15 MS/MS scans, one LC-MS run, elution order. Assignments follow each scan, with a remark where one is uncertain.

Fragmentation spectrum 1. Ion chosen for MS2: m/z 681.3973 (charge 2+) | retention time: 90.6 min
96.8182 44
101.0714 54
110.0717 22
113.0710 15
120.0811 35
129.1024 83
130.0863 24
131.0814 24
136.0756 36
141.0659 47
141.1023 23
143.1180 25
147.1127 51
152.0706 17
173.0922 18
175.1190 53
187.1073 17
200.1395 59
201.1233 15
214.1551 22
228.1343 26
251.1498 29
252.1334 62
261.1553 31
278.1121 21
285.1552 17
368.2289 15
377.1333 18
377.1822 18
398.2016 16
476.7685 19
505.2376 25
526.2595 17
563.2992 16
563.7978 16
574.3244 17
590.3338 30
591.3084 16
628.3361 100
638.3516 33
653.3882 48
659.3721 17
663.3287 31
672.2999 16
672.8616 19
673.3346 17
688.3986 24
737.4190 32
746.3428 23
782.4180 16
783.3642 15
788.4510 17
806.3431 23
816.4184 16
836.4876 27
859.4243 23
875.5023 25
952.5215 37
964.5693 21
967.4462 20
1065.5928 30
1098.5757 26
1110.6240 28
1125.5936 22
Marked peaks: none made
Leading candidate: unknown
Observed mass: 1360.780 Da

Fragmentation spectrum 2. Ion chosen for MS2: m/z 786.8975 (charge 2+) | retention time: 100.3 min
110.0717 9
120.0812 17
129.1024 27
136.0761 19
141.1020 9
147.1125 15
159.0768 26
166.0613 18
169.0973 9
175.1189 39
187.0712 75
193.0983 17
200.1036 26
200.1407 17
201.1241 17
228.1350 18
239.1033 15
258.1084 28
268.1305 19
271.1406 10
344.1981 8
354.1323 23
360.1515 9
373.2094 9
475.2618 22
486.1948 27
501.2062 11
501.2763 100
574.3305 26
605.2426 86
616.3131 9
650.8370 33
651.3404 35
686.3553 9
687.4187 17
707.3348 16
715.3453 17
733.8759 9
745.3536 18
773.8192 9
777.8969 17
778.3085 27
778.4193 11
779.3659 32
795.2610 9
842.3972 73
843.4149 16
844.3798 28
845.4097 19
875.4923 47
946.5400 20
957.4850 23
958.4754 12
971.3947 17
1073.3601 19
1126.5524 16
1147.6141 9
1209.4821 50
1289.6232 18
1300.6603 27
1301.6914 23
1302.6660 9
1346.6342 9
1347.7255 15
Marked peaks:
y1+: 175.1189
y12++ 13C: 651.3404
y12++: 650.8370
y8+: 844.3798
y12+: 1300.6603
b3+: 200.1036
y9+: 957.4850
immonium F: 120.0812
y7+: 707.3348
b4+: 271.1406
y13++: 686.3553
immonium H: 110.0717
Leading candidate: AGAAPFVLHASSSAER with an M+2 precursor
Assignment confidence: low, 60%
Observed mass: 1571.780 Da (M+2 peak)

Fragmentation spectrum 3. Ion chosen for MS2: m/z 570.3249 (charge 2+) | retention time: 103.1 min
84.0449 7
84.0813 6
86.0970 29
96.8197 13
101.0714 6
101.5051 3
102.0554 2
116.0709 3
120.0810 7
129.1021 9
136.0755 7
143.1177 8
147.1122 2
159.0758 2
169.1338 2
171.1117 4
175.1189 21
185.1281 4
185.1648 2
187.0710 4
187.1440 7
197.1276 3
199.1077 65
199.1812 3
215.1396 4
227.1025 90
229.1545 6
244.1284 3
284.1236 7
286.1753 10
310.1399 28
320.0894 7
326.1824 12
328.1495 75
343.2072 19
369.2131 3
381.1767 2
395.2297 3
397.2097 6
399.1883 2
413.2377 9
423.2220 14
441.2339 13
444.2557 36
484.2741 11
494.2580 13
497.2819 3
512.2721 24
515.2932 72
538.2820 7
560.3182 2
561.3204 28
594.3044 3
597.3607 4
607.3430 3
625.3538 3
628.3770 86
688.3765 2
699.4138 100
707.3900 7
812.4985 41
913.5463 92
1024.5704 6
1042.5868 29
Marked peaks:
y7+: 699.4138
y9+: 913.5463
b2+: 227.1025
y6+: 628.3770
b3+: 328.1495
y5+: 515.2932
a2+: 199.1077
y8+: 812.4985
y4+: 444.2557
y10+: 1042.5868
immonium L/I: 86.0970
precursor-H2O++: 561.3204
b3-H2O+: 310.1399
b5+: 512.2721
y1+: 175.1189
y3+: 343.2072
b4-H2O+: 423.2220
b4+: 441.2339
b5-H2O+: 494.2580
y3-NH3+: 326.1824
a5+: 484.2741
int(TLA): 286.1753
a4+: 413.2377
immonium E-H2O: 84.0449
int(TL-CO): 187.1440
y10-H2O+: 1024.5704
a6+: 597.3607
int(TL): 215.1396
int(LA): 185.1281
b6+: 625.3538
y5-H2O+: 497.2819
int(TL-H2O): 197.1276
b6-H2O+: 607.3430
immonium E: 102.0554
Leading candidate: PETLALATPAR
Assignment confidence: high, 99%
Calculated monoisotopic mass: 1138.6346 Da
Share of listed intensity explained: 87%
Bond coverage: 9 of 10
Observed mass: 1138.635 Da

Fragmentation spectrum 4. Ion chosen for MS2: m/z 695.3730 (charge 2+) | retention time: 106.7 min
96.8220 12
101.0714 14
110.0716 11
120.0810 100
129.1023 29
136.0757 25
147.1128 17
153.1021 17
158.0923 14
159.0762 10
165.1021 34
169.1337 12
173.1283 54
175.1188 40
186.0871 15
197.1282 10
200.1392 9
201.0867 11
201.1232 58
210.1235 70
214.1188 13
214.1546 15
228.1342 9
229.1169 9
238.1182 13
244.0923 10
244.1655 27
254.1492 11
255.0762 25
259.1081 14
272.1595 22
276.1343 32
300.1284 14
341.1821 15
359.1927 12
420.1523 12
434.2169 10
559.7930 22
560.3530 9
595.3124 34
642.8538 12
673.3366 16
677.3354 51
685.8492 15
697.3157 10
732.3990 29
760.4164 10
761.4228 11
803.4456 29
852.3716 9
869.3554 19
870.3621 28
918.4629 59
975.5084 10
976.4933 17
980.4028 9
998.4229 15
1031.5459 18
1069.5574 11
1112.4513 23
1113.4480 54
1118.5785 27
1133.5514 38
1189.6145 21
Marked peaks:
y9+: 918.4629
b2+: 201.1232
a2+: 173.1283
y1+: 175.1188
y12++: 595.3124
y7+: 732.3990
a3+: 244.1655
y11+: 1118.5785
y11++: 559.7930
b3+: 272.1595
y12+: 1189.6145
y10+: 1031.5459
b4-H2O+: 341.1821
y1-NH3+: 158.0923
b4+: 359.1927
y13-H2O++: 642.8538
b3-H2O+: 254.1492
int(N[+0.9840]AG): 244.0923
y5+: 560.3530
Leading candidate: SLASLN[+0.9840]AGDLSGKR
Assignment confidence: high, 99%
Calculated monoisotopic mass: 1388.7260 Da
Share of listed intensity explained: 35%
Bond coverage: 7 of 13
Observed mass: 1388.731 Da

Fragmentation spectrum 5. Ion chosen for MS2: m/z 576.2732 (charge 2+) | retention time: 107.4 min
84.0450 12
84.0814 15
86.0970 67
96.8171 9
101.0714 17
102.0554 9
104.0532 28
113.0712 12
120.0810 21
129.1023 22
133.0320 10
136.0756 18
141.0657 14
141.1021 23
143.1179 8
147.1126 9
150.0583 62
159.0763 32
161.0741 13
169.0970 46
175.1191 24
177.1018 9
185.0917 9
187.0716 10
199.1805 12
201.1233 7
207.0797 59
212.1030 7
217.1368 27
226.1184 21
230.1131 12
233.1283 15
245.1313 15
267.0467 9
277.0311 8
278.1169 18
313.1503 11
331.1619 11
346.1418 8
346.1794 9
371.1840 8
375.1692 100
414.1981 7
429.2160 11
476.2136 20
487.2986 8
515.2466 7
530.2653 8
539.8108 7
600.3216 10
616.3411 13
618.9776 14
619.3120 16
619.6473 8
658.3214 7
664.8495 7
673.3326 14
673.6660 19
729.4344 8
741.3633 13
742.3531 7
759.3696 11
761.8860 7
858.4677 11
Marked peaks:
y4+: 375.1692
immonium L/I: 86.0970
y1+: 150.0583
y2+: 207.0797
immonium M: 104.0532
a2+: 217.1368
int(PAG): 226.1184
y5+: 476.2136
y3+: 278.1169
immonium Q: 101.0714
b2+: 245.1313
immonium Q-NH3: 84.0450
int(TTQ-H2O): 313.1503
b4-H2O+: 429.2160
int(TTQ): 331.1619
b7-H2O+: 759.3696
b3+: 346.1794
b6-H2O+: 658.3214
Leading candidate: MLTTQTTPAGM
Assignment confidence: high, 99%
Calculated monoisotopic mass: 1150.5362 Da
Share of listed intensity explained: 46%
Bond coverage: 7 of 10
Observed mass: 1150.532 Da

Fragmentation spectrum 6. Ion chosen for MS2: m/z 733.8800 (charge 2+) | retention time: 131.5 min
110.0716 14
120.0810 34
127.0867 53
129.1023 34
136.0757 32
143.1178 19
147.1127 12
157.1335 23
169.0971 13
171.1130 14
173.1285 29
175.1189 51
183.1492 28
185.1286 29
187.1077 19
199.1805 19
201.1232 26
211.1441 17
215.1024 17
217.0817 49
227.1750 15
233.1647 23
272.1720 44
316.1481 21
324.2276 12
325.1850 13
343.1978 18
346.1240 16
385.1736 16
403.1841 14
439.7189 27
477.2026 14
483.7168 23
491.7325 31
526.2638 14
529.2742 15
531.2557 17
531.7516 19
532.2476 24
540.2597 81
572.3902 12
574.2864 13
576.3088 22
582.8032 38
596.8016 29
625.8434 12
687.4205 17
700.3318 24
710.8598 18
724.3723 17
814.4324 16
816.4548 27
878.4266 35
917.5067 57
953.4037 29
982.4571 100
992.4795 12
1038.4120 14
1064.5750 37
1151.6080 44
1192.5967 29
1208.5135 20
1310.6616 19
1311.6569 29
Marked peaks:
y7+: 917.5067
y1+: 175.1189
b2+: 217.0817
y9+: 1151.6080
y8+: 1064.5750
immonium F: 120.0810
y6+: 816.4548
b5-H2O+: 532.2476
y9++: 576.3088
b3+: 316.1481
y5+: 687.4205
int(TED): 346.1240
b4-H2O+: 385.1736
b4+: 403.1841
y4+: 572.3902
y10++: 625.8434
Leading candidate: TDVSFTEDVLK[+57.0215]R
Assignment confidence: medium, 70%
Observed mass: 1465.745 Da

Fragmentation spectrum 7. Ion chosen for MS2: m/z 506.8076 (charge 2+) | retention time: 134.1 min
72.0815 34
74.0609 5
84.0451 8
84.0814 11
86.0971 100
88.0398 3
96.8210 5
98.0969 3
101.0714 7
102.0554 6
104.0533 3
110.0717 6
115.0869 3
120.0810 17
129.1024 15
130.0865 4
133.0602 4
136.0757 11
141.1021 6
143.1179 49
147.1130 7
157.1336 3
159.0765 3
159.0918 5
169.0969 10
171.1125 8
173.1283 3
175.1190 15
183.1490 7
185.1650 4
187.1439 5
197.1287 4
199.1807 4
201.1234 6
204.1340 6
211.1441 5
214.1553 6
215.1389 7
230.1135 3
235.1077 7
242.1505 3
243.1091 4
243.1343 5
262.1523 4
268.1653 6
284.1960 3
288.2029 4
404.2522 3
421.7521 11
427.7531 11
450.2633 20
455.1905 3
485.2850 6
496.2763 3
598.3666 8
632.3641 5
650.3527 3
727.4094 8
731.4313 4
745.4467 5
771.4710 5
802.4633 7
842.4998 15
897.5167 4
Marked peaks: none made
Leading candidate: no reliable match
Observed mass: 1011.601 Da

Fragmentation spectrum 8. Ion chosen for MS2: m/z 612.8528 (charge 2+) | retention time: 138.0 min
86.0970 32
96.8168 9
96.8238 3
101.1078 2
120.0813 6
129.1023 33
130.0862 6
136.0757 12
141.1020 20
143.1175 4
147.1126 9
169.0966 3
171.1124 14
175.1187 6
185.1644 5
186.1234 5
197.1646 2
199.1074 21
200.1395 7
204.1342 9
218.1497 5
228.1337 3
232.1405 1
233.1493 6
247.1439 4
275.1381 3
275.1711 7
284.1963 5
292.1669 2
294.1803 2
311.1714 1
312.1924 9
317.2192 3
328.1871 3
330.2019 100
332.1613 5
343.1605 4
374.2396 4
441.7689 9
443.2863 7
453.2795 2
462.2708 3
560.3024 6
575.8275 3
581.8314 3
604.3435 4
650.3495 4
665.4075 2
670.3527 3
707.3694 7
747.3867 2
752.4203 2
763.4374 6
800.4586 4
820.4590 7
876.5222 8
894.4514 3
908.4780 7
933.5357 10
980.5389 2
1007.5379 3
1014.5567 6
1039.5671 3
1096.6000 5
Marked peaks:
y1-H2O+: 129.1023
immonium L/I: 86.0970
immonium Y: 136.0757
y8+: 933.5357
y1+: 147.1126
b7+: 908.4780
y6+: 707.3694
y7+: 820.4590
y2-H2O+: 200.1395
immonium F: 120.0813
y1-NH3+: 130.0862
y5+: 560.3024
y9+: 1096.6000
y2+: 218.1497
int(AD[+57.0215]V): 343.1605
precursor-NH3++: 604.3435
y3+: 317.2192
b2-NH3+: 275.1381
b8+: 1007.5379
b2+: 292.1669
a1+: 101.1078
b5+: 665.4075
Leading candidate: KYLLFAD[+57.0215]VAK
Assignment confidence: medium, 65%
Observed mass: 1223.691 Da

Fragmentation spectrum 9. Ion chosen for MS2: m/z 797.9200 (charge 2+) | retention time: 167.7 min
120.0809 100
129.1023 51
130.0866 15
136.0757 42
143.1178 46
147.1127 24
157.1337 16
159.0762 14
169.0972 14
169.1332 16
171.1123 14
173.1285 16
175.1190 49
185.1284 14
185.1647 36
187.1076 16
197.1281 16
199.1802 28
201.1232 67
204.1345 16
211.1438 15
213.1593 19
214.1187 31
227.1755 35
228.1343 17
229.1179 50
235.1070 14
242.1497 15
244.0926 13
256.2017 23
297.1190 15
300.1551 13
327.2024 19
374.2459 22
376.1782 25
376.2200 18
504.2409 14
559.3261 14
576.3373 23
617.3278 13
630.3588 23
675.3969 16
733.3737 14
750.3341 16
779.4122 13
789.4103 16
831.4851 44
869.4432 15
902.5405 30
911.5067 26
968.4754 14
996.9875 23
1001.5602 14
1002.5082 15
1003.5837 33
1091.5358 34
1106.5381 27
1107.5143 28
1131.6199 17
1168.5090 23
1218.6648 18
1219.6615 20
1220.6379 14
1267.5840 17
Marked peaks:
immonium F: 120.0809
a2+: 201.1232
y1-H2O+: 129.1023
b2+: 229.1179
y8+: 831.4851
y10+: 1003.5837
y9+: 902.5405
y1+: 147.1127
y5+: 576.3373
y12+: 1219.6615
int(AGVV): 327.2024
y3+: 376.2200
int(AGV): 228.1343
y6+: 675.3969
precursor-NH3++: 789.4103
y1-NH3+: 130.0866
Leading candidate: DIFSQ[+0.9840]TAGVVTVTQK
Assignment confidence: fairly high, 95%
Calculated monoisotopic mass: 1593.8250 Da
Share of listed intensity explained: 36%
Bond coverage: 9 of 14
Observed mass: 1593.825 Da

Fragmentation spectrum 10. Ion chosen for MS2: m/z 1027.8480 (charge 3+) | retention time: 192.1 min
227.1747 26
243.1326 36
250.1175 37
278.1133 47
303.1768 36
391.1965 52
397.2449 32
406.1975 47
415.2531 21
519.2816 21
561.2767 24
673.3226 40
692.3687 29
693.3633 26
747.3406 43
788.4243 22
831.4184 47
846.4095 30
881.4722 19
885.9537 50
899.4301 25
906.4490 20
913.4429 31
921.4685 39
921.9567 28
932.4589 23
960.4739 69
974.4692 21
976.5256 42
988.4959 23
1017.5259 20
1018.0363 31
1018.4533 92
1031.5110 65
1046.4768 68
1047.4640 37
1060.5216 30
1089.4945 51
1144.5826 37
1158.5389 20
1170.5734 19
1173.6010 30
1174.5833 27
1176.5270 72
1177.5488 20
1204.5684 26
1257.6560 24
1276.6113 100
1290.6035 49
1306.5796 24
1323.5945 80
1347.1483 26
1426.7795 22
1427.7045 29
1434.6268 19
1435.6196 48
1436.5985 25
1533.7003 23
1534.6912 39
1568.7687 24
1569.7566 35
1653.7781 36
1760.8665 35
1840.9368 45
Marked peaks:
y22++: 1276.6113
y9+: 1046.4768
y14+: 1653.7781
y2+: 303.1768
b4-H2O+: 397.2449
b18++ 13C: 1018.0363
b2+: 227.1747
b13+: 1426.7795
b4+: 415.2531
b18++: 1017.5259
y20++: 1170.5734
Leading candidate: LLSTIPDHVAELHPSFYLPSSEDLDQR with an M+2 precursor
Assignment confidence: fairly high, 90%
Calculated monoisotopic mass: 3078.5298 Da
Share of listed intensity explained: 18%
Bond coverage: 7 of 26
Observed mass: 3080.522 Da (M+2 peak)

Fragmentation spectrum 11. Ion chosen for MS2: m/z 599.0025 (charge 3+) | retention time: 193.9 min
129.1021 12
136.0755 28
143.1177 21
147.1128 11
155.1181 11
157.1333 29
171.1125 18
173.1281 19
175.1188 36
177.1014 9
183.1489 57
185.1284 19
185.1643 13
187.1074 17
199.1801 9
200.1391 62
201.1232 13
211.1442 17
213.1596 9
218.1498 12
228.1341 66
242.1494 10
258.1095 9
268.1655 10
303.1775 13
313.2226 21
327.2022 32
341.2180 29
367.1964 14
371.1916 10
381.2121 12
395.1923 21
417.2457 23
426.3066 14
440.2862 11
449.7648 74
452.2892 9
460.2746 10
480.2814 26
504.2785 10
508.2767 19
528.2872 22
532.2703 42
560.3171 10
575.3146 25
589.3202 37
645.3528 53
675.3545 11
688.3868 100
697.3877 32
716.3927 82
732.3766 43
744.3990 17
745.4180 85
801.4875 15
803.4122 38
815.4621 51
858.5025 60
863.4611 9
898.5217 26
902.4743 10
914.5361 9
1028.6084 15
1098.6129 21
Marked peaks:
y6+: 716.3927
b2+: 228.1341
a2+: 200.1391
y5+: 645.3528
y7+: 815.4621
y4+: 532.2703
y1+: 175.1188
b3+: 327.2022
b6+: 697.3877
int(VLQ): 341.2180
y3+: 417.2457
y10+: 1098.6129
b4+: 440.2862
int(LQE): 371.1916
y8+: 914.5361
b8-H2O+: 863.4611
Leading candidate: [+57.0215]-GIVLQEPSVVALDLER
Assignment confidence: medium, 65%
Observed mass: 1793.986 Da

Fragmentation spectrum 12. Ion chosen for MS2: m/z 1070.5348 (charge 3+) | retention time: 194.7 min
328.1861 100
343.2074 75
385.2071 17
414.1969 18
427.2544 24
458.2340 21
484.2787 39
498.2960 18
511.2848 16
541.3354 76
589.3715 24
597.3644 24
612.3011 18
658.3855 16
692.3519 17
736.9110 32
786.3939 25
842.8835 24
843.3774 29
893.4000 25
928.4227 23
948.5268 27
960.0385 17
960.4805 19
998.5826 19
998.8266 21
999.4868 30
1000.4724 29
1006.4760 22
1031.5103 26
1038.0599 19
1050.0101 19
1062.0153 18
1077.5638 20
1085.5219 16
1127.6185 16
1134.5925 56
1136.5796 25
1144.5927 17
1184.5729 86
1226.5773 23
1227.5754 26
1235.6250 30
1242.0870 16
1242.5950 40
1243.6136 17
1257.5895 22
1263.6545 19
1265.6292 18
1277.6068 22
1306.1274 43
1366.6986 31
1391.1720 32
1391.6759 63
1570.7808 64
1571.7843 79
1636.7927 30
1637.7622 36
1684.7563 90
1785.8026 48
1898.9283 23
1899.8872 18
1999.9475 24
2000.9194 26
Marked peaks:
b3+: 328.1861
y16+: 1684.7563
y23++: 1184.5729
y3+: 343.2074
y28++ 13C: 1391.6759
y17+: 1785.8026
y26++: 1306.1274
y24++ 13C: 1242.5950
b5+: 484.2787
y28++: 1391.1720
y19++: 1000.4724
y17++: 893.4000
b6+: 597.3644
y19+: 1999.9475
b4+: 427.2544
y16++: 842.8835
y8+: 928.4227
y25++: 1277.6068
y11+: 1257.5895
y4+: 458.2340
y20++: 1050.0101
y24++: 1242.0870
y21++: 1085.5219
Leading candidate: DVLVGLGADPTAVTITPSGADETVFHADDPAR with an M+2 precursor
Assignment confidence: high, 99%
Calculated monoisotopic mass: 3206.5732 Da
Share of listed intensity explained: 45%
Bond coverage: 16 of 31
Observed mass: 3208.583 Da (M+2 peak)

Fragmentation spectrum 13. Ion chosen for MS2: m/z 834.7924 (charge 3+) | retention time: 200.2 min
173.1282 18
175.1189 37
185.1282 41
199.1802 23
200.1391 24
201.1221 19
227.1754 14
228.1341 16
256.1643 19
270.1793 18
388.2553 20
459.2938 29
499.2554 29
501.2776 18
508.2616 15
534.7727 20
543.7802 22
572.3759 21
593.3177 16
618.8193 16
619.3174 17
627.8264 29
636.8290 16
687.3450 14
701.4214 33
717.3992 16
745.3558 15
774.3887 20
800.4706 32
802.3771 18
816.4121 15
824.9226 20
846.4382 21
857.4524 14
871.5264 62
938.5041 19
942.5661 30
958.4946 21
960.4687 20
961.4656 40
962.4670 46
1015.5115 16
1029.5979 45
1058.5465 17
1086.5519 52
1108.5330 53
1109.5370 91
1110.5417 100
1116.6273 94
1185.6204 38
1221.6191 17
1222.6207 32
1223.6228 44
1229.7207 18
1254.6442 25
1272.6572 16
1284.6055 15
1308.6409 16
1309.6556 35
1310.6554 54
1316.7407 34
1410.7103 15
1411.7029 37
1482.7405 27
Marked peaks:
y11+: 1116.6273
y8+: 871.5264
b11+: 1086.5519
y10+: 1029.5979
b12+: 1185.6204
y13+: 1316.7407
y6+: 701.4214
y9+: 942.5661
y4+: 459.2938
b10-H2O++: 499.2554
b13-H2O++: 627.8264
b13-H2O+: 1254.6442
b11++: 543.7802
b9+: 958.4946
y5+: 572.3759
y3+: 388.2553
b11-H2O++: 534.7727
y12+: 1229.7207
b13+: 1272.6572
b10+: 1015.5115
int(GAV): 228.1341
b13++: 636.8290
b12++: 593.3177
b10++: 508.2616
b6+: 687.3450
b8+: 857.4524
Leading candidate: VRSETNLGTGAVSISSAAVELAQLK with an M+1 precursor
Assignment confidence: high, 99%
Calculated monoisotopic mass: 2500.3497 Da
Share of listed intensity explained: 40%
Bond coverage: 15 of 24
Observed mass: 2501.355 Da (M+1 peak)

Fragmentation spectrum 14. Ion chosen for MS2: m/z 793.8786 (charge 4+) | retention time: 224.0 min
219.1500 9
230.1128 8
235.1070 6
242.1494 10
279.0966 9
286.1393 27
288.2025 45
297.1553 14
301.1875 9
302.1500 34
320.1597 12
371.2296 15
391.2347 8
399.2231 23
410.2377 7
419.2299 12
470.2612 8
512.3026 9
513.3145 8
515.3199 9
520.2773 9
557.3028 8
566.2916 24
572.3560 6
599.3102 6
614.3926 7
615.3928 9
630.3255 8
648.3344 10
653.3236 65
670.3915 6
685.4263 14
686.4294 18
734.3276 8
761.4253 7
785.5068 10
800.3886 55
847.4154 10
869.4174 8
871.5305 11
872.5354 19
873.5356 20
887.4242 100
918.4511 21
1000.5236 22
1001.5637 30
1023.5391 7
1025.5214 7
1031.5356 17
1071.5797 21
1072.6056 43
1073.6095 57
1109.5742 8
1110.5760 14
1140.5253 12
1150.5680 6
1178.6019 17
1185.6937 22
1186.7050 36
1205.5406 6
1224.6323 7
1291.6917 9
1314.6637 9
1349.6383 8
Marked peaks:
y7+: 887.4242
y5+: 653.3236
y6+: 800.3886
y2+: 288.2025
b3-H2O+: 302.1500
y4+: 566.2916
b3+: 320.1597
b4+: 419.2299
b7+: 648.3344
int(GAI): 242.1494
b5+: 520.2773
a4+: 391.2347
y11+: 1349.6383
y7-H2O+: 869.4174
b7-H2O+: 630.3255
int(TGA): 230.1128
b8+: 761.4253
y21++: 1205.5406
Leading candidate: ATFVTGAINSEDDADKSVYDALSFSYDLR with an M+2 precursor
Assignment confidence: fairly high, 90%
Calculated monoisotopic mass: 3169.4728 Da
Share of listed intensity explained: 39%
Bond coverage: 11 of 28
Observed mass: 3171.485 Da (M+2 peak)

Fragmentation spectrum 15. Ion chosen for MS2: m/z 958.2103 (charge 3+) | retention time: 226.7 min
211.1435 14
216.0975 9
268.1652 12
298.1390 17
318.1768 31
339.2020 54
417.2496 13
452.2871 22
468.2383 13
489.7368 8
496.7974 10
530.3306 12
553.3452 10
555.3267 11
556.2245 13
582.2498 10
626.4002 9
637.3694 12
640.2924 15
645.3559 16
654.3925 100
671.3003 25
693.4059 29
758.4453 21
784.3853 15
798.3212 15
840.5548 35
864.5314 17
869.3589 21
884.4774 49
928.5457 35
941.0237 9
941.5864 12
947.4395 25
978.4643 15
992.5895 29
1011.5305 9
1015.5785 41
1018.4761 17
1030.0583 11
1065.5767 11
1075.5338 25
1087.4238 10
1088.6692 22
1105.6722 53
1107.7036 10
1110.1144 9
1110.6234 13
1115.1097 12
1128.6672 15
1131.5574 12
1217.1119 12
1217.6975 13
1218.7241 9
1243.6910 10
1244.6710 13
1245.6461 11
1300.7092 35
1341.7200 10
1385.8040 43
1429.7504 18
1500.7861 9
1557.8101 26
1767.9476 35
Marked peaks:
b6+: 654.3925
int(PIQ): 339.2020
b10+: 1105.6722
y18++: 884.4774
y10+: 1015.5785
y18+: 1767.9476
y13+: 1300.7092
y9+: 928.5457
y3+: 318.1768
b9+: 992.5895
y16+: 1557.8101
int(PIQL): 452.2871
y7+: 758.4453
y14+: 1429.7504
b8+: 864.5314
y6+: 645.3559
y11+: 1128.6672
int(PI): 211.1435
y22++ 13C: 1110.6234
y4+: 417.2496
y5+: 530.3306
b6-NH3+: 637.3694
int(AVP): 268.1652
b5+: 555.3267
b9++: 496.7974
b10++: 553.3452
y12+: 1243.6910
y19++: 941.0237
a6+: 626.4002
y22++: 1110.1144
y15+: 1500.7861
Leading candidate: [+57.0215]-LKANAVPIQLPIGAEGDLSGIIDLVGNK
Assignment confidence: low, 50%
Close rivals: LK[+57.0215]ANAVPIQLPIGAEGDLSGIIDLVGNK [very low, 15%]
Observed mass: 2871.609 Da

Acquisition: Sample details: organism: Synechococcus; treatment: uninfected. Digestion: trypsin. Instrument = Q Exactive; fragmentation = HCD.